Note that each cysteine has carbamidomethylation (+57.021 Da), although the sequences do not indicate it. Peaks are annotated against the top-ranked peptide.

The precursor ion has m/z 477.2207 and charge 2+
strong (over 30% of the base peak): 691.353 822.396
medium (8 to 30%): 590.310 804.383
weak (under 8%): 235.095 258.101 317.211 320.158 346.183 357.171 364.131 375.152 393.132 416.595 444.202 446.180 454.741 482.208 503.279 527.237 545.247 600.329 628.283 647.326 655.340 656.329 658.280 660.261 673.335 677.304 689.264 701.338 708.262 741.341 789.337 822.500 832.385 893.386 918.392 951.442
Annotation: 235.10 (a2), 317.21 (y3), 346.18 (y7++), 357.17 (internal-GEAV), 364.13 (b3), 503.28 (y5), 590.31 (y6), 691.35 (y7), 708.26 (b7), 804.38 (y8-H2O), 822.40 (y8)
Best match: MMTSGEAVK, 0.99
Modified residues: none
Elemental formula: C38H68N10O14S2
Precursor mass error: -9.4 ppm
Backbone bonds with an ion: 6 of 8
Species: Periconia digitata
Observed mass: 952.427 Da
Order taken from the database: G5-E6, V8-K9

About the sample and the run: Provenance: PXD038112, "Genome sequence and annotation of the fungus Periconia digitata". Organism of origin: Periconia digitata. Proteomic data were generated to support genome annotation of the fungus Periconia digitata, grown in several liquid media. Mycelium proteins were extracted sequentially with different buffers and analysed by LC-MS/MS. Sample conditions: strain: Y3 (CNCM I-4278); material: mycelium. The proteins underwent trypsin digestion. The data come from timsTOF Pro.